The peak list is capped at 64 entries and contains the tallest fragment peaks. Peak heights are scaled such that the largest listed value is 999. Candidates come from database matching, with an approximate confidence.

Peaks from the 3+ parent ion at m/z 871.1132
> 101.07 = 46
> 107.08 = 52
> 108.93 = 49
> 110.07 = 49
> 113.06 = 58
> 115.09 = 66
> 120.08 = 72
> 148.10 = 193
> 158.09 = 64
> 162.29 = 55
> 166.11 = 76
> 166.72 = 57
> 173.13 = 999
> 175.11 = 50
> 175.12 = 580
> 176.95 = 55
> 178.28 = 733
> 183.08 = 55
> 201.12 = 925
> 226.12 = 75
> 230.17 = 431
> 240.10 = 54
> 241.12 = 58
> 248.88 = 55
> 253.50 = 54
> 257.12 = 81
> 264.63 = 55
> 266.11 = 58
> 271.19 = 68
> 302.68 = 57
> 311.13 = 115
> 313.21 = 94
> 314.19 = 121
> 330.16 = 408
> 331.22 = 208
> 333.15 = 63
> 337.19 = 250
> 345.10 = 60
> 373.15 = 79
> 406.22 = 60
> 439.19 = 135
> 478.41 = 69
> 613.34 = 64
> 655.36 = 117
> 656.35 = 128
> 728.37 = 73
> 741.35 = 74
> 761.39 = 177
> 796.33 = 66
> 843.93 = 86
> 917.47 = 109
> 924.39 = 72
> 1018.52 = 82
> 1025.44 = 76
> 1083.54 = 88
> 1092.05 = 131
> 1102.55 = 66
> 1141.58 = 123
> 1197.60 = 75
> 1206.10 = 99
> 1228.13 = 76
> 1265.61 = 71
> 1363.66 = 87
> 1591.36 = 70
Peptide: SIEVFGQFNGQK[TMT6plex]C[Carbamidomethyl]VDAVGDRR - fairly confident
Modified residues: a TMT 6/10/11-plex tag on K12 and carbamidomethylation on C13
Molecular formula: C109[13C]4H180N33[15N]O35S
Error: +0.1 ppm
Cleavages seen: 8 of 20
Precursor neutral mass: 2610.318 Da
Explained peaks:
- y1, 175.12
- y2, 331.22
- y2++, 166.11
- y6++, 337.19
- y16++, 1018.52
- y17++, 1092.05
- y18++, 1141.58
- y18+++, 761.39
- y19++, 1206.10
- b2, 201.12
- b3, 330.16
- b18++, 1083.54
- y1-NH3, 158.09
- y2-H2O, 313.21
- y2-NH3, 314.19
- y6-H2O, 655.36
- y6-NH3, 656.35
- y13-NH3++, 843.93
- y14-NH3++, 917.47
- y19-NH3++, 1197.60
- a2, 173.13
- int FGQ, 333.15
- imm Q, 101.07
- imm F, 120.08
- intact tag, 230.17

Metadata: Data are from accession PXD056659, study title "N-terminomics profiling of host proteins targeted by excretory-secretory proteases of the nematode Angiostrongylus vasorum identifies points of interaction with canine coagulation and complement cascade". The study covers Canis lupus familiaris and Angiostrongylus vasorum. Experimental condition: material: plasma (citrate); health: healthy; tmt channels: Angiostrongylus vasorum ESP-treated and PBS control, 5 dogs each; extract: post-polymer N-terminal peptides (TAILS). The peptides come from proteins digested with trypsin. Tandem mass spectra were obtained on Orbitrap Fusion Lumos by means of HCD fragmentation.